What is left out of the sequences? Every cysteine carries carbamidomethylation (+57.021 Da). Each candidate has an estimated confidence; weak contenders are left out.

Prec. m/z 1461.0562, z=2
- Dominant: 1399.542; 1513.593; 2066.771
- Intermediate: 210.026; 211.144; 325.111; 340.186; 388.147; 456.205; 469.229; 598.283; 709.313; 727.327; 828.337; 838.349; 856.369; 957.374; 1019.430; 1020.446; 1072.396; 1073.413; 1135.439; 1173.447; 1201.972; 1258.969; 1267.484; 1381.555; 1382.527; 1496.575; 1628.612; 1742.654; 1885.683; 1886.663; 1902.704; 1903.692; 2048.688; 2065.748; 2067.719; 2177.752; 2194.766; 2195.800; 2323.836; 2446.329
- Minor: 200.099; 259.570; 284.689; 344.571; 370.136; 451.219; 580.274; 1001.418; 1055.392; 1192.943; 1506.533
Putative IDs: {"AGGSDPLEEYCNDNPETDECRTYDN": "99%"}
PTMs: only the fixed ones
Elemental formula: C116H169N33O52S2
Precursor mass error: -2.0 ppm
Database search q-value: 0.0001
Organism: Arabidopsis thaliana
Stretches of unproven order: A1-D5, P6-L7, P15-E16, C20-N25
Assigned peaks:
y6 828.337
y7 +E 957.374
y8 +D 1072.396
y9 +T 1173.447
y11 +PE 1399.542
y12 +N 1513.593
y13 +D 1628.612
y14 +N 1742.654
y16 +YC 2065.748
y18 +EE 2323.836
y20++ +PL 1267.484
b5 388.147
b7 +PL 598.283
b8 +E 727.327
b9 +E 856.369
b10 +Y 1019.430
y11-NH3 1382.527
y17-NH3 2177.752
y20-NH3++ 1258.969
b5-H2O 370.136
b7-H2O 580.274
b8-H2O 709.313
b10-H2O 1001.418
int. PL 211.144
int. PLE 340.186
int. PLEE 469.229

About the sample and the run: Taxonomy: Arabidopsis thaliana. GFP-trap magnetic IP from ground seedlings, on-bead trypsin digestion, nanoLC-MS/MS on Q Exactive Plus with EASY-nanoLC 1000; Mascot and Proline spectral counts. Sample conditions: material: seedlings, GFP immunoprecipitate. Digestion: trypsin. The spectra were recorded on Q Exactive Plus.